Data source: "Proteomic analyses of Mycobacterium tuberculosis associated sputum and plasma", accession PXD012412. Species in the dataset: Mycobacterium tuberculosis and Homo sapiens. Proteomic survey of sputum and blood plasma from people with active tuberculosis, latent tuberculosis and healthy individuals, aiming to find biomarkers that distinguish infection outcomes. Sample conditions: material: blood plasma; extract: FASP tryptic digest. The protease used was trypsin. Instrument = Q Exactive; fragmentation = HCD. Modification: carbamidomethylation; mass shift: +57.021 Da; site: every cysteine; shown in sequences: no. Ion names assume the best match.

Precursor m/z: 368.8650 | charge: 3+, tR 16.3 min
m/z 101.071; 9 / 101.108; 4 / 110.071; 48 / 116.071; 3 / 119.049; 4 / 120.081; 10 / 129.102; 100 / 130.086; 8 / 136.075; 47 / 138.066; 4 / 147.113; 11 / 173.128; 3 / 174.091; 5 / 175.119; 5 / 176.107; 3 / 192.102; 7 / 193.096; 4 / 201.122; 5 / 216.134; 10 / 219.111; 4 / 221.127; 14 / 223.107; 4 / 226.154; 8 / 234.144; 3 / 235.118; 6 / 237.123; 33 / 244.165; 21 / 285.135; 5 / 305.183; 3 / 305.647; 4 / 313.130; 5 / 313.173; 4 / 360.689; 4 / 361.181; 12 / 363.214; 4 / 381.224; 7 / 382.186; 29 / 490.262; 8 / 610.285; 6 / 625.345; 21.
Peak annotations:
- y1, 147.113
- y2, 244.165
- y3, 381.224
- y5, 625.345
- y5++, 313.173
- y1-H2O, 129.102
- y1-NH3, 130.086
- y2-H2O, 226.154
- y3-H2O, 363.214
- a2, 237.123
- internal SK, 216.134
- internal HP, 235.118
- internal FH, 285.135
- internal PFH, 382.186
- K immonium, 101.108
- H immonium, 110.071
- F immonium, 120.081
- Y immonium, 136.075
Call: TYSKPFHPK
P(correct): 99%
Molecular formula: C53H77N13O13; Calculated monoisotopic mass: 1103.5764 Da; Backbone bonds with an ion: 4 of 8; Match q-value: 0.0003; From protein: Interleukin-8 (CXCL8, P10145); Observed mass: 1103.573 Da